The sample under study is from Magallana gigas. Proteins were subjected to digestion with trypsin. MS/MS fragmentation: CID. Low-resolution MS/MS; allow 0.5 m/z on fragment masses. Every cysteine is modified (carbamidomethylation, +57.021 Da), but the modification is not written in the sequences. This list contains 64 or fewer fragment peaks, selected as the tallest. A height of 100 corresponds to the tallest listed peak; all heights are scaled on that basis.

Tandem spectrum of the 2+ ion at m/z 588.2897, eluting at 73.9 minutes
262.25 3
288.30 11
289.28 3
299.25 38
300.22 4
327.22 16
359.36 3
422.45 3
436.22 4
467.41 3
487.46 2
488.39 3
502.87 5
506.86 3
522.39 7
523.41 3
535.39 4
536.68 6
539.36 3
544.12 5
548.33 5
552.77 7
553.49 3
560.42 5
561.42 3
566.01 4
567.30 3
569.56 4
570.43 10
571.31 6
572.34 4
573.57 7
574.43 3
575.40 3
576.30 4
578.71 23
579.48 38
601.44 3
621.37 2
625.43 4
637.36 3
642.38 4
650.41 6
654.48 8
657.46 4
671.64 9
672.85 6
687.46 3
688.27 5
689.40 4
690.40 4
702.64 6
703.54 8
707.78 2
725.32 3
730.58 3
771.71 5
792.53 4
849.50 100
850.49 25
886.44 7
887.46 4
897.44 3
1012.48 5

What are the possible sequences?
* YYGGNVFIDK (confidence 0.99)

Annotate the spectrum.
ion	m/z
y2	262.25
a2	299.25
b2	327.22
y4	522.39
y4 iso1	523.41
precursor-H2O++	579.48
y5	621.37
b6-NH3	637.36
b6	654.48
y7	792.53
y8	849.50
y8 iso1	850.49
b8-NH3	897.44

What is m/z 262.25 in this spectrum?
Ion: y2. m/z: 262.25. Corresponds to the last 2 residues (DK), charge 1+.

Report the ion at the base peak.
mz=849.50; ion=y8; description=the last 8 residues (GGNVFIDK), charge 1+

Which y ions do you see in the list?
y2, y4, y5, y7 and y8.

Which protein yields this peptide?
Serine hydroxymethyltransferase (CGI_10008707, K1QCY0), residues 91 to 100 (not unique: other genes encoding it, 1).